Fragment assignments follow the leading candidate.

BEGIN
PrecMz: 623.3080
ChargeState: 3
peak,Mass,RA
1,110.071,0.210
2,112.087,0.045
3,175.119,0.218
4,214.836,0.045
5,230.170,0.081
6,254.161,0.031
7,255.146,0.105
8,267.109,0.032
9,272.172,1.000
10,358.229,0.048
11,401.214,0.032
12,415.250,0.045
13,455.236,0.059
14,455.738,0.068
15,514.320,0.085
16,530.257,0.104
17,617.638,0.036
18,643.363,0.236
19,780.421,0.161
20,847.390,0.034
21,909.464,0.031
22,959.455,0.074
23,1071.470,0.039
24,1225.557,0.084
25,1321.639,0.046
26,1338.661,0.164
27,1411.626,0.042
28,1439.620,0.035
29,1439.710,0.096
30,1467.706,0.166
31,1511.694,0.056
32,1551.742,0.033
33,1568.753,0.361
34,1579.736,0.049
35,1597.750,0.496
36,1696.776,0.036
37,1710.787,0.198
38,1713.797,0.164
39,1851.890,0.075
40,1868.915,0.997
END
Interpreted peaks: 175.119 y1 +R; 272.172 y2 +P; 401.214 y3 +E; 530.257 y4 +E; 959.455 y8; 1225.557 y10 +HE; 358.229 b1 +(+229.16)-Q; 415.250 b2 +G; 514.320 b3 +V; 643.363 b4 +E; 780.421 b5 +H; 909.464 b6 +E; 455.236 b6++; 1338.661 b10; 1467.706 b11 +E; 254.161 y2-H2O; 255.146 y2-NH3; 1071.470 y9-NH3; 1321.639 b10-NH3; 1439.710 a11; 617.638 precursor-NH3+++; 267.109 EH internal; 110.071 Imm-H; 112.087 Imm-R-NH3; 230.170 whole tag; 455.738 b6++ isotope
ID: (+229.16)-QGVEHEASRDEEPR
Estimated probability: 99%
PTMs: a TMT 6/10/11-plex tag on the N-terminus; Calculated monoisotopic mass: 1866.9023 Da; Share of listed intensity explained: 56%; Backbone bonds with an ion: 10 of 13; Source protein: Ly6/PLAUR domain-containing protein 3 (LYPD3, O95274); Protein positions: 282-295; Neutral mass: 1866.902 Da; Order taken from the database: A7-D10

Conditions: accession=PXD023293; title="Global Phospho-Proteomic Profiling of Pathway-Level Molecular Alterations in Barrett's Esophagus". Sample origin: Homo sapiens. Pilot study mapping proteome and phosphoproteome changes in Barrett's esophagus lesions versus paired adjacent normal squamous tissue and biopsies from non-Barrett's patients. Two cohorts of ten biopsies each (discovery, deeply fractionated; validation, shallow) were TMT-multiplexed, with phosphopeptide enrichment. Conditions of this sample: material: esophageal biopsy; multiplexed: Barrett's esophagus, paired adjacent normal and non-Barrett's control biopsies. The sample was digested using trypsin. Measurements were performed with Q Exactive HF-X as the instrument. These are deconvoluted peaks, so an ion of higher charge, the precursor included, can appear at its 1+ m/z.